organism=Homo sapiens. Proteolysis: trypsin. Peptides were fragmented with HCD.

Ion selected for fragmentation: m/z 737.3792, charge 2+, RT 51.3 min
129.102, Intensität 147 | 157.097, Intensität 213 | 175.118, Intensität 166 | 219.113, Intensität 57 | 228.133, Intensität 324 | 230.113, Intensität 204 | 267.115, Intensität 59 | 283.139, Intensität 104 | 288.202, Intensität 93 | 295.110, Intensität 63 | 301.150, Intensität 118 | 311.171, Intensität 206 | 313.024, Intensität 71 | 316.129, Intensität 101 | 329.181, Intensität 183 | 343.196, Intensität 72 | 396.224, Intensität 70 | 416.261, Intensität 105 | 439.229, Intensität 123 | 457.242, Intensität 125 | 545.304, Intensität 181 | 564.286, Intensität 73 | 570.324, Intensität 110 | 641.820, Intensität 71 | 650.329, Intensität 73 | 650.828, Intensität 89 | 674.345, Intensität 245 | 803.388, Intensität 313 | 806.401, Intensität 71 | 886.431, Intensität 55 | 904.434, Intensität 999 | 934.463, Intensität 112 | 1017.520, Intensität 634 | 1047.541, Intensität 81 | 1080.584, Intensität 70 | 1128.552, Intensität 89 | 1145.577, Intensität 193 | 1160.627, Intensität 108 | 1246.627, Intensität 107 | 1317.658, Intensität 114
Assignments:
y1 +R: 175.118
y2 +I: 288.202
y3 +Q: 416.261
y4 +E: 545.304
y5 +E: 674.345
y6 +E: 803.388
y7 +T: 904.434
y8 +L: 1017.520
y9 +Q: 1145.577
y10 +T: 1246.627
y11 +A: 1317.658
b1 +(carb)-L: 157.097
b2 +A: 228.133
b3 +T: 329.181
b4 +Q: 457.242
b5 +L: 570.324
y7-H2O: 886.431
y9-NH3: 1128.552
y9-H2O^2: 564.286
y11-H2O^2: 650.329
b3-H2O: 311.171
b4-H2O: 439.229
a1: 129.102
internal TQ: 230.113
internal ATQ-H2O: 283.139
internal ATQ: 301.150
internal TQL: 343.196
y11-H2O^2 iso1: 650.828
Proposed peptides:
- (carb)-LATQLTEEEQIR | 99%
Calculated mass: 1472.7471 Da
Precursor error: -2.2 ppm
Explained intensity: 85%
Backbone bonds with an ion: 11 of 11
Protein match: RING finger protein 11 (RNF11, Q9Y3C5)
Position in protein: 58-69
Organism: Homo sapiens
Order not shown by the fragments: none